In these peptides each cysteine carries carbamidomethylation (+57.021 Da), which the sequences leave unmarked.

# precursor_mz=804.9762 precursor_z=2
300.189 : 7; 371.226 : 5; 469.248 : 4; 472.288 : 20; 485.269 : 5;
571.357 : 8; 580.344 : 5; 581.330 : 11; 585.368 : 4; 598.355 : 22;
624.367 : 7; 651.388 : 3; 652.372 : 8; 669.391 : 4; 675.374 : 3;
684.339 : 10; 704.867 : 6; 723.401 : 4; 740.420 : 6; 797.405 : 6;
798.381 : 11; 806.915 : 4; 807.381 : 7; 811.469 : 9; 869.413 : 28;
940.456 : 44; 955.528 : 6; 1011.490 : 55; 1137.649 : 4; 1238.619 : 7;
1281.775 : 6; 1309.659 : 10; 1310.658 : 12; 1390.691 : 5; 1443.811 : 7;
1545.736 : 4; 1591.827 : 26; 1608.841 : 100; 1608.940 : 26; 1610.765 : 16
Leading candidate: NLVLK[hydroxyisobutyryl]QQNLPVTR
Estimated confidence: long shot
Measured neutral mass: 1607.938 Da
Peak labels: y4 472.288, y5 585.368, y8 955.528, b9 1137.649, precursor 1608.940

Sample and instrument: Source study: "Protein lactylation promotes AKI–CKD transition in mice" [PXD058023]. Sample species: Mus musculus. The sample: material: kidney. For digestion, trypsin was used. Measurements were performed with timsTOF Pro as the instrument. These are deconvoluted peaks, so an ion of higher charge, the precursor included, can appear at its 1+ m/z.